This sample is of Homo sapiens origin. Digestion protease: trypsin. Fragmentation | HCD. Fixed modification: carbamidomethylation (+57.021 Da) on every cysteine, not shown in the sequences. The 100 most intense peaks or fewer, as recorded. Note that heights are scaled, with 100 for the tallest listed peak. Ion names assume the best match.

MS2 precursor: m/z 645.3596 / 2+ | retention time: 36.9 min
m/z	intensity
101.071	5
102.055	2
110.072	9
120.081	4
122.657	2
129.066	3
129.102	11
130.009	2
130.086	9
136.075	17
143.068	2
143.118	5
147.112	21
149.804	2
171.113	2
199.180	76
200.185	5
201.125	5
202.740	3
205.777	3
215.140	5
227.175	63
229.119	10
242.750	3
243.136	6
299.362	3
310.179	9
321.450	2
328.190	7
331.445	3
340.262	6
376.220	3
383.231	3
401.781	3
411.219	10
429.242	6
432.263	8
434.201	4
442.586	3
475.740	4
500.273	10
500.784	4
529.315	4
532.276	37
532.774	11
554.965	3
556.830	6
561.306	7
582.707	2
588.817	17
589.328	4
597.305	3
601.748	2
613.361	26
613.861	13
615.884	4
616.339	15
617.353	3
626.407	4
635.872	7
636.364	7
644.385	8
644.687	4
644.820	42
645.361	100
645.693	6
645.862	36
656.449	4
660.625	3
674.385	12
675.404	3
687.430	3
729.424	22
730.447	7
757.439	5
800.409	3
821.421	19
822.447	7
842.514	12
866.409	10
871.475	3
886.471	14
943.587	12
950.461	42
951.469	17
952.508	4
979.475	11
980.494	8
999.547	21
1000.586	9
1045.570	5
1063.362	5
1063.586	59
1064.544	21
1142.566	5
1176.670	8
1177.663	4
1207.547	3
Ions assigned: 147.112 = y1 +K, 432.263 = y3 +RE, 561.306 = y4 +E, 674.385 = y5 +L, 821.421 = y6 +M(+15.99), 411.219 = y6^2+, 950.461 = y7 +E, 475.740 = y7^2+, 532.276 = y8^2+ +I, 588.817 = y9^2+ +I, 227.175 = b2 +LI, 340.262 = b3 +I, 616.339 = b5 +EM(+15.99), 729.424 = b6 +L, 129.102 = y1-H2O, 130.086 = y1-NH3, 886.471 = y7-CH4SO, 999.547 = y8-CH4SO, 199.180 = a2, 613.361 = precursor-CH4SO^2+, 636.364 = precursor-H2O^2+, 645.361 = precursor^2+, 215.140 = internal IE-CO, 243.136 = internal IE, 102.055 = Imm-E, 200.185 = a2 isotope, 532.774 = y8^2+ isotope, 613.861 = precursor-CH4SO^2+ isotope, 645.862 = precursor^2+ isotope, 951.469 = y7 isotope
Potential peptides: {"LIIEM(+15.99)LEREK": "99%"}
Elemental formula: C56H100N14O18S
Protein: Microtubule-actin cross-linking factor 1, isoforms 1/2/3/4/5 (MACF1, Q9UPN3)
Species: Homo sapiens
Measured neutral mass: 1288.705 Da
Stretches of unproven order: R8-E9